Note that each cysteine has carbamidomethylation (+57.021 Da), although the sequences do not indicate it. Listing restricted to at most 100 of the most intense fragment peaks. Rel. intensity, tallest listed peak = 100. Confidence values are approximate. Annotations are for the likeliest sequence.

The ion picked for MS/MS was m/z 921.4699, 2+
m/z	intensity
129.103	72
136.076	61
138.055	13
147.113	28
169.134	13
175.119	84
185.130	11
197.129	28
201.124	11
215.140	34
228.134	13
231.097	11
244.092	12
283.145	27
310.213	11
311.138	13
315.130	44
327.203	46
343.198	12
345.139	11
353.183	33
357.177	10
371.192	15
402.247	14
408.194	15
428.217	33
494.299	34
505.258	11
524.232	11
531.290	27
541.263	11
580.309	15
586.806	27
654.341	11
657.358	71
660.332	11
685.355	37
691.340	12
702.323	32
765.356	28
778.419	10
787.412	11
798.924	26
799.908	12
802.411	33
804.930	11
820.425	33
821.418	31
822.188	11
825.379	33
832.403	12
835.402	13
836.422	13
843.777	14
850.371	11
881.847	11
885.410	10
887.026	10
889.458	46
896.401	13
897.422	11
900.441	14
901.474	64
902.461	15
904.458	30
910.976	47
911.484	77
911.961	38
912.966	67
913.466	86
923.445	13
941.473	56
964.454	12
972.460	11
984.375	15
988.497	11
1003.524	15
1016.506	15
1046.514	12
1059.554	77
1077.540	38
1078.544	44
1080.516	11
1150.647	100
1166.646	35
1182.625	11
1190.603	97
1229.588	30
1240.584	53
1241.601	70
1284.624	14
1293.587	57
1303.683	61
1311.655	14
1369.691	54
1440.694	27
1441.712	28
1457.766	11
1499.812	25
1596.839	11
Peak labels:
175.12	y1 +R
402.25	y3 +VQ
531.29	y4 +E
660.33	y5 +E
901.47	y8 +GLA
1016.51	y9 +D
586.81	y10(2+) +R
244.09	b2 +S(+27.99)Q
315.13	b3 +A
428.22	b4 +L
941.47	b8
1182.63	b11 +GLA
1311.66	b12 +E
1440.69	b13 +E
1284.62	y11-17
912.97	p-17(2+)
913.47	p-17(2+) isotope
Leading candidate: S(+27.99)QALLERDGLAEEVQR
Confidence: 0.55
Other candidates: (+27.99)-SQALLERDGLAEEVQR - 0.30
Protein match: Alpha-internexin (INA, Q16352)
Protein positions: 162-177

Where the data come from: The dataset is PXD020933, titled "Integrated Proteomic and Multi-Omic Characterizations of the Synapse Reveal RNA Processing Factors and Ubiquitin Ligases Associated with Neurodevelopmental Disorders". Species listed for the study: Homo sapiens and Mus musculus. The study maps the composition of the excitatory synapse by proteomics of postsynaptic density (PSD) preparations from human iPSC-derived induced neurons and third-trimester fetal human cortex. It also maps the interactors of the neurodevelopmental disorder proteins CUL3 and DDX3X by immunoprecipitation from adult mouse cortex, with IgG as control. The sample: strain: hiPSC-derived induced neurons; material: induced neurons; time: 3 weeks; extract: postsynaptic density fraction. Cleavage enzyme: trypsin. Spectra were recorded on Q Exactive using HCD fragmentation.